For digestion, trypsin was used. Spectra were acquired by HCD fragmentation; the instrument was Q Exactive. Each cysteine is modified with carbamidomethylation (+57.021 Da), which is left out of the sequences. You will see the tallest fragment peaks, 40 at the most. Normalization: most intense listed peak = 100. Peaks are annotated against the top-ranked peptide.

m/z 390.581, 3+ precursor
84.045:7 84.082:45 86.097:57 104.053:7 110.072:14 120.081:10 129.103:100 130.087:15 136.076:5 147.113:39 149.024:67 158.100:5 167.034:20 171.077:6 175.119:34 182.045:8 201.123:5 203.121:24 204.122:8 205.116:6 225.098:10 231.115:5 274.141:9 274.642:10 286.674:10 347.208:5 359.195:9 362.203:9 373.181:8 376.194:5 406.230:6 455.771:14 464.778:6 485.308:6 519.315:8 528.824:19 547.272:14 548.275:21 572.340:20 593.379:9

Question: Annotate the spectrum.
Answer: imm. E-H2O at 84.045 | imm. K-NH3 at 84.082 | imm. L/I at 86.097 | y1-H2O at 129.103 | y1-NH3 at 130.087 | y1 at 147.113 | y5++ at 286.674 | y3 at 362.203 | y8-H2O++ at 455.771 | y8++ at 464.778 | internal KEVK at 485.308 | y9++ at 528.824 | y5 at 572.340

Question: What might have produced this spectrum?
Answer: IKEVKPISQK (confidence 99%)

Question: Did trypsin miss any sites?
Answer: Missed cleavages: 1; C-terminal to K2.